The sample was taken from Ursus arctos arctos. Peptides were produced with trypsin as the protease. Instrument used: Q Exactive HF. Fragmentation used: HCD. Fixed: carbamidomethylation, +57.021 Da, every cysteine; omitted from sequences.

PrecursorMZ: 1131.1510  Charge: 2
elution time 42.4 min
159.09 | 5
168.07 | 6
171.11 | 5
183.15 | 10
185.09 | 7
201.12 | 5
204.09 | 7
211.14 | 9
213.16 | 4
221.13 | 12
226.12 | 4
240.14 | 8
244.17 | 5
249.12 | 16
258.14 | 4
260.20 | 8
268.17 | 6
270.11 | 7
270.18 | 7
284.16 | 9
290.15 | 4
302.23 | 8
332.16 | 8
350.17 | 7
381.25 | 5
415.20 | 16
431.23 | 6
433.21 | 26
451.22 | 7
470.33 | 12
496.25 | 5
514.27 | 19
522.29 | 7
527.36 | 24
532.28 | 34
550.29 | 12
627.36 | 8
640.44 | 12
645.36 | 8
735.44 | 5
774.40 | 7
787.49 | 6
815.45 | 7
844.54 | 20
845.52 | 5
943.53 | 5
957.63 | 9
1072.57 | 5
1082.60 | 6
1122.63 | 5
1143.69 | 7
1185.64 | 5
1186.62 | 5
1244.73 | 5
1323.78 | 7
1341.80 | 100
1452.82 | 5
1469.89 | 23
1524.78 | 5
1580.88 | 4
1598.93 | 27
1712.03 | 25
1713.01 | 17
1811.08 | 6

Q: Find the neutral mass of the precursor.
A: (m/z − 1.00728) × 2 = 2260.287 Da.

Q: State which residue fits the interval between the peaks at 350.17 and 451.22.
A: The spacing comes out at 101.05. That corresponds to threonine (T), residue mass 101.05.

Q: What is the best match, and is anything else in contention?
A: TFTTVIEKPTWLGFLGPIIK
How sure: 99%

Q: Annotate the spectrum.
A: y2 (260.20); y4 (470.33); y5 (527.36); y6 (640.44); y8 (844.54); y9 (957.63); y10 (1143.69); y11 (1244.73); y12 (1341.80); y13 (1469.89); y13^2+ (735.44); y14 (1598.93); y15 (1712.03); y16 (1811.08); b2 (249.12); b3 (350.17); b4 (451.22); b5 (550.29); y12-H2O (1323.78); b3-H2O (332.16); b4-H2O (433.21); b5-H2O (532.28); b6-H2O (645.36); b7-H2O (774.40); a2 (221.13); a5 (522.29); p-NH3^2+ (1122.63); internal LG (171.11); internal PI-CO (183.15); internal TV (201.12); internal PI (211.14); internal VI (213.16); internal EK-H2O (240.14); internal EK (258.14); internal LGP (268.17); internal LGPI (381.25); Imm-W (159.09)

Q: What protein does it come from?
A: Ceruloplasmin (CP, A0A452QU69, Ursus americanus), residues 78 to 97 (other genes whose proteins hold it: 2).

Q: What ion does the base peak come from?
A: m/z 1341.80 represents y12, namely the last 12 residues (PTWLGFLGPIIK), charge 1+.

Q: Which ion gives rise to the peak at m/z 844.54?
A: The signal at m/z 844.54 corresponds to y8, namely the last 8 residues (GFLGPIIK), charge 1+.